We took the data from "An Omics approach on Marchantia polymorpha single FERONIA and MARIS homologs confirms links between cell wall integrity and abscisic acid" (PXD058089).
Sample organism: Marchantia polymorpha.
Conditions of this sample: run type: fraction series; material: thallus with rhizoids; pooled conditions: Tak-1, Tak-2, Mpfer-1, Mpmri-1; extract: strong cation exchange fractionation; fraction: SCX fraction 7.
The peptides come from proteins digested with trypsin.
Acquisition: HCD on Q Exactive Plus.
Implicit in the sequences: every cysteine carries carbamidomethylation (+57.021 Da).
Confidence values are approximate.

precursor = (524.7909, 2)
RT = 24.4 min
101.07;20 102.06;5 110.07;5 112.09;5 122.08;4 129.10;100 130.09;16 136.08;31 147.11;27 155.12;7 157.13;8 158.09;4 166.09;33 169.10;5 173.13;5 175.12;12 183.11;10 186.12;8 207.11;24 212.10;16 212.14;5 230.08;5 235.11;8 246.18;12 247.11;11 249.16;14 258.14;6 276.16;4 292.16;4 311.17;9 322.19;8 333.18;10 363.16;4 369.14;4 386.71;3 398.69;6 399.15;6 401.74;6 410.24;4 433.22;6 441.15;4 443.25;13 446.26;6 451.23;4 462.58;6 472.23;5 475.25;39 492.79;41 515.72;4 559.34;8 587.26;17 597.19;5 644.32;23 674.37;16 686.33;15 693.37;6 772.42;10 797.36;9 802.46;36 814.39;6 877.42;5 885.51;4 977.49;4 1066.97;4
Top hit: VM(+15.99)KDILGEK
Certainty: 0.99
Chemical formula: C45H81N11O15S
Monoisotopic mass: 1047.5634 Da
Explained intensity: 47%
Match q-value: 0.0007
Residues whose order the peaks leave open: none
Assignments:
101.07;20 [unassigned] 102.06;5 [imm(E)] 110.07;5 [unassigned] 112.09;5 [unassigned] 122.08;4 [unassigned] 129.10;100 [y1-18] 130.09;16 [y1-17] 136.08;31 [unassigned] 147.11;27 [y1] 155.12;7 [unassigned] 157.13;8 [unassigned] 158.09;4 [unassigned] 166.09;33 [unassigned] 169.10;5 [unassigned] 173.13;5 [unassigned] 175.12;12 [unassigned] 183.11;10 [b2-64] 186.12;8 [unassigned] 207.11;24 [unassigned] 212.10;16 [unassigned] 212.14;5 [unassigned] 230.08;5 [unassigned] 235.11;8 [unassigned] 246.18;12 [unassigned] 247.11;11 [b2] 249.16;14 [unassigned] 258.14;6 [y2-18] 276.16;4 [y2] 292.16;4 [unassigned] 311.17;9 [unassigned] 322.19;8 [unassigned] 333.18;10 [y3] 363.16;4 [unassigned] 369.14;4 [unassigned] 386.71;3 [unassigned] 398.69;6 [unassigned] 399.15;6 [unassigned] 401.74;6 [y7^2] 410.24;4 [unassigned] 433.22;6 [unassigned] 441.15;4 [unassigned] 443.25;13 [y8-64^2] 446.26;6 [y4] 451.23;4 [unassigned] 462.58;6 [unassigned] 472.23;5 [unassigned] 475.25;39 [y8^2] 492.79;41 [p-64^2] 515.72;4 [unassigned] 559.34;8 [y5] 587.26;17 [unassigned] 597.19;5 [unassigned] 644.32;23 [unassigned] 674.37;16 [y6] 686.33;15 [unassigned] 693.37;6 [unassigned] 772.42;10 [unassigned] 797.36;9 [unassigned] 802.46;36 [y7] 814.39;6 [unassigned] 877.42;5 [unassigned] 885.51;4 [y8-64] 977.49;4 [unassigned] 1066.97;4 [unassigned]